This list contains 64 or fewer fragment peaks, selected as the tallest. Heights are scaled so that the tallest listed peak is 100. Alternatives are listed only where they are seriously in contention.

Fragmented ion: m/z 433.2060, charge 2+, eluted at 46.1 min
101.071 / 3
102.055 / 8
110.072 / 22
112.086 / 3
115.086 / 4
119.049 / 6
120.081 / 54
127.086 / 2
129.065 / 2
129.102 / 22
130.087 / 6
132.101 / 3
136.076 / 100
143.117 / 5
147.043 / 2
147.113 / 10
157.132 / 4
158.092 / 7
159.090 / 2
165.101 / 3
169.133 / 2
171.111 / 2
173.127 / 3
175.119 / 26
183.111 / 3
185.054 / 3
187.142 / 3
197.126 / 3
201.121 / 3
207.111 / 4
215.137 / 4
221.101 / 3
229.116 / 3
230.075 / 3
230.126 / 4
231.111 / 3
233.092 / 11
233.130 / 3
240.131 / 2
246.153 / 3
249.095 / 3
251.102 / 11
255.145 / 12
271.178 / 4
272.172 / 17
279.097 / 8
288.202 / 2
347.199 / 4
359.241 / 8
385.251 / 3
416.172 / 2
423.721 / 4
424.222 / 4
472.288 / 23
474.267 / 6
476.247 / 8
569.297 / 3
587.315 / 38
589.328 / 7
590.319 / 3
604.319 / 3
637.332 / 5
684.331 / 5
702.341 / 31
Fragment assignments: 175.119 [y1 +R], 272.172 [y2 +P], 385.251 [y3 +I], 472.288 [y4 +S], 587.315 [y5 +D], 702.341 [y6 +D], 279.097 [b2 +YD], 158.092 [y1-17], 255.145 [y2-17], 684.331 [y6-18], 251.102 [a2], 173.127 [internal SI-28], 183.111 [internal SI-18], 201.121 [internal SI], 112.086 [imm R-17], 136.076 [imm Y]
Best candidate: YDDSIPR
Est. probability: 0.99
Modifications: none
Matched intensity: 51%
Cleavages seen: 6 of 6
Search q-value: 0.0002
Protein: Integrin alpha-6 (Itga6, Q61739)
Residues: 1047-1053
Precursor neutral mass: 864.397 Da

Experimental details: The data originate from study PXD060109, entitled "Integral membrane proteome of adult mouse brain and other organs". Derived from Mus musculus. Conditions of this sample: genotype: wild type; material: lung; extract: integral membrane fraction (carbonate-extracted); time: adult. The protease used was trypsin.